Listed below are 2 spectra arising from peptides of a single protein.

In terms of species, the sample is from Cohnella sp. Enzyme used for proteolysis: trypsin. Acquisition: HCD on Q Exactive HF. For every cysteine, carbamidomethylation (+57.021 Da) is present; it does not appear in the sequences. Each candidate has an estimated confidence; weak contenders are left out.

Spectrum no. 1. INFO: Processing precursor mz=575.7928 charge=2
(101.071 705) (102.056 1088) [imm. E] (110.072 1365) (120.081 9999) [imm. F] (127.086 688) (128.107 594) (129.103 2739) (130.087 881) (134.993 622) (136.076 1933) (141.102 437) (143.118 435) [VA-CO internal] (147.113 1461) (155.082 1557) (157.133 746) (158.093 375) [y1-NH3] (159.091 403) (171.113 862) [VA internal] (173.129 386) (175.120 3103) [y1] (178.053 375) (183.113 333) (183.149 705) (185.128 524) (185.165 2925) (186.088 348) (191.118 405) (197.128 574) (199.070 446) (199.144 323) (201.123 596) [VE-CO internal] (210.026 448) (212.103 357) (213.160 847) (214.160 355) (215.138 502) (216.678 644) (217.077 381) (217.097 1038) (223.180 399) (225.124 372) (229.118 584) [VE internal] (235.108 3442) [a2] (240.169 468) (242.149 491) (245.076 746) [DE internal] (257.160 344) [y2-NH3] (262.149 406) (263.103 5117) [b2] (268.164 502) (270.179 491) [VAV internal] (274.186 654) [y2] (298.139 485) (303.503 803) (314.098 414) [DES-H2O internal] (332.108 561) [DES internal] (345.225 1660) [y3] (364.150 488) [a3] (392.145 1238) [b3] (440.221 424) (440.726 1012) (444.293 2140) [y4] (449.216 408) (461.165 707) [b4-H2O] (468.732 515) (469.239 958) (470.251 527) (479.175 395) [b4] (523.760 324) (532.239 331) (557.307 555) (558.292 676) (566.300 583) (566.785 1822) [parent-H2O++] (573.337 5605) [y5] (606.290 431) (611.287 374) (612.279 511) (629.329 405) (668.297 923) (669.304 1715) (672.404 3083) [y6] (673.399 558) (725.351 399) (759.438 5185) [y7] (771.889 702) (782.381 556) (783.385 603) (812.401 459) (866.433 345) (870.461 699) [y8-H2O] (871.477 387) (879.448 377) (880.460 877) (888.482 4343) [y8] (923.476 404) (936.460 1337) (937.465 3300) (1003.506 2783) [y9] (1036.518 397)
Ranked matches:
1) FDESVEVAVR [confident]

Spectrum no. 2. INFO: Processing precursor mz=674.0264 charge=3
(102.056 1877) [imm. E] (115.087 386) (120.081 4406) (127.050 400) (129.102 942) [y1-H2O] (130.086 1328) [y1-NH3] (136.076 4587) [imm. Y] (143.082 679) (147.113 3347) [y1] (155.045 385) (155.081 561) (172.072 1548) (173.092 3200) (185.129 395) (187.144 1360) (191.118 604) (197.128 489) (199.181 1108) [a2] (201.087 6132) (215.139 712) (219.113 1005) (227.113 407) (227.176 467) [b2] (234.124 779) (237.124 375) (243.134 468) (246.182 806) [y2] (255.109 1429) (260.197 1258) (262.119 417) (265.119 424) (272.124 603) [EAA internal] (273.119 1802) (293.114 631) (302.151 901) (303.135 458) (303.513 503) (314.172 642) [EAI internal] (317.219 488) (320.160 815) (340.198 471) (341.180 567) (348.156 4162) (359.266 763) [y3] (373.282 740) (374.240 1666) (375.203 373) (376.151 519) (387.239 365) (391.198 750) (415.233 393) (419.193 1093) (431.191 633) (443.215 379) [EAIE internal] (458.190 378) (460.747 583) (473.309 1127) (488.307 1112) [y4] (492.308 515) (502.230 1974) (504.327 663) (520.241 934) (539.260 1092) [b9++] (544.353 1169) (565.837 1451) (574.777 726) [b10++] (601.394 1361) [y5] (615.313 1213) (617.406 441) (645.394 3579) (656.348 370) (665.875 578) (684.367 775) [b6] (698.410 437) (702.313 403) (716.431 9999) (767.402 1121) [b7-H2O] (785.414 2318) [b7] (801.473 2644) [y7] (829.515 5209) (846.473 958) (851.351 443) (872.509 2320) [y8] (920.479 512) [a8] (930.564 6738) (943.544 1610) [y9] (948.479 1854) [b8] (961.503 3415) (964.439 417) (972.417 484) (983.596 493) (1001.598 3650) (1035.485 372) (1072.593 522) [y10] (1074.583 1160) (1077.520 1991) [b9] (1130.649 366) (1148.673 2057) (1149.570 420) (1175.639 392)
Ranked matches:
1) LIDRDATYEAAEAIELVK [confident]

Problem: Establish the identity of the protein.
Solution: Large ribosomal subunit protein uL1 (rplA, A0ABT6T9A1, Cohnella hashimotonis).

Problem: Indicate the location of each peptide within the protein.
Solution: LIDRDATYEAAEAIELVK (14-31), FDESVEVAVR (38-47).

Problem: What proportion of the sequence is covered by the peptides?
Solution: Coverage by residue: 28 of 231 (12%).